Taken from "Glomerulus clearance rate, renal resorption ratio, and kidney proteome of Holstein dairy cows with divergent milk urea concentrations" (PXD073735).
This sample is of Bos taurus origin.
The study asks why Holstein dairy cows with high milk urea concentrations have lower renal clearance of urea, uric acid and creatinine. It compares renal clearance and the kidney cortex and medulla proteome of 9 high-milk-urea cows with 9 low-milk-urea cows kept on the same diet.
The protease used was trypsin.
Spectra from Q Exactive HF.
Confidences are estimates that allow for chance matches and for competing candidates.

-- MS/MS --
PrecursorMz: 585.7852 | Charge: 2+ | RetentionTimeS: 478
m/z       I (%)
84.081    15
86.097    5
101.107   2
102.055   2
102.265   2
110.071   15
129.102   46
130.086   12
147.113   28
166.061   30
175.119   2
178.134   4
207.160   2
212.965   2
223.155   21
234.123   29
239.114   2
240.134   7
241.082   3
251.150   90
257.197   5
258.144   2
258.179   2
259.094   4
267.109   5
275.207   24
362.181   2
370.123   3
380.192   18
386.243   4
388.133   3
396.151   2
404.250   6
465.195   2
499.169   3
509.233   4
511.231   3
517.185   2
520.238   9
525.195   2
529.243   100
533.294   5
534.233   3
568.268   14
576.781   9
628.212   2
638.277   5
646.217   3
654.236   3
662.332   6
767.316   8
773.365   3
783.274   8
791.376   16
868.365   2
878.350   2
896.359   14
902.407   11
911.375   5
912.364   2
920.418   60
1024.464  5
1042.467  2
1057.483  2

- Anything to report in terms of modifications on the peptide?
  No, none to report.

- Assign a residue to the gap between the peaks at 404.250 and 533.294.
  Gap of 129.044 observed, consistent with residue mass 129.043 for glutamate (E).

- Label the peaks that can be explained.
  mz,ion
147.113,y1 +K
275.207,y2 +K
404.250,y3 +E
533.294,y4 +E
662.332,y5 +E
791.376,y6 +E
920.418,y7 +E
1057.483,y8 +H
529.243,y8++
251.150,b2 +LH
380.192,b3 +E
509.233,b4 +E
638.277,b5 +E
767.316,b6 +E
896.359,b7 +E
1024.464,b8 +K
129.102,y1-H2O
130.086,y1-NH3
257.197,y2-H2O
258.179,y2-NH3
386.243,y3-H2O
258.144,y4-H2O++
773.365,y6-H2O
902.407,y7-H2O
520.238,y8-H2O++
362.181,b3-H2O
878.350,b7-H2O
223.155,a2
868.365,a7
576.781,precursor-H2O++
239.114,internal HE-CO
241.082,internal EE-H2O
259.094,internal EE
267.109,internal HE
370.123,internal EEE-H2O
388.133,internal EEE
396.151,internal HEE
525.195,internal HEEE
84.081,K-NH3 immonium
86.097,L/I immonium
101.107,K immonium
102.055,E immonium
110.071,H immonium

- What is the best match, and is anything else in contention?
  * LHEEEEEKK 0.99

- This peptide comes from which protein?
  Calreticulin (CALR, P52193), residues 367 to 375.

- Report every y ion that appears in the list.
  y1, y2, y3, y4, y5, y6, y7 and y8.

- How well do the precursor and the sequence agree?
  Compared with the calculated m/z (585.7855), the error amounts to -0.5 ppm.

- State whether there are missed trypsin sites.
  1 found, after K8.